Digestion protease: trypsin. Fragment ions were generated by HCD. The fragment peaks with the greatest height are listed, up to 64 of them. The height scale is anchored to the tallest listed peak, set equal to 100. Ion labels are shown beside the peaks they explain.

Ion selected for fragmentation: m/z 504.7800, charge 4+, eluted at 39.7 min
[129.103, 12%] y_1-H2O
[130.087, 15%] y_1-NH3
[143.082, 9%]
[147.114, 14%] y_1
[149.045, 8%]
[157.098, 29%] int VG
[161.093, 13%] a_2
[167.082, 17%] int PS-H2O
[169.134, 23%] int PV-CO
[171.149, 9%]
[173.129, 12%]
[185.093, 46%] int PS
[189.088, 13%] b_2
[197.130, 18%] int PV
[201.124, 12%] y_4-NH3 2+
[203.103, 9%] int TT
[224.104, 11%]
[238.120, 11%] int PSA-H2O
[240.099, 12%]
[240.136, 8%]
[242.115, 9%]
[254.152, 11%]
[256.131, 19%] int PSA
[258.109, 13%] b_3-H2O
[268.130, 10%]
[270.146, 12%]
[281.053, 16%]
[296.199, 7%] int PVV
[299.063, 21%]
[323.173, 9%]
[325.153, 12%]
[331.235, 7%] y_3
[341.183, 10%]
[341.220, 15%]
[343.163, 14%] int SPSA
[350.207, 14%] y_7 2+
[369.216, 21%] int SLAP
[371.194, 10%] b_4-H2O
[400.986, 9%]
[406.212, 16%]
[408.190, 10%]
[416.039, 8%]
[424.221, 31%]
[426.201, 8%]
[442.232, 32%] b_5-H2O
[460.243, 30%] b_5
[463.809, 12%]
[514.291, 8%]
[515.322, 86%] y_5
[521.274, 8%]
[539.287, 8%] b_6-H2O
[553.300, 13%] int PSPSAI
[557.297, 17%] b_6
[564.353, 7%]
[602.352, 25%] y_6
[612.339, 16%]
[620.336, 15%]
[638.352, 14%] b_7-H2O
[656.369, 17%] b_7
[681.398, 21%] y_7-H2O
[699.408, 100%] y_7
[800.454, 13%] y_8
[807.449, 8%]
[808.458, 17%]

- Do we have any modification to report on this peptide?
  No reportable modification.

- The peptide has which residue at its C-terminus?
  Lysine (K).

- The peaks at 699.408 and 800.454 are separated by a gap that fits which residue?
  The gap equals 101.046 and corresponds to threonine (T), which has a residue mass of 101.048.

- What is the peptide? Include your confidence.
  TSSLAPVVGTTTTTPSPSAIK - high, 99%

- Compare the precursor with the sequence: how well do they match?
  The calculated value is m/z 504.7769, and the resulting error is +6.1 ppm.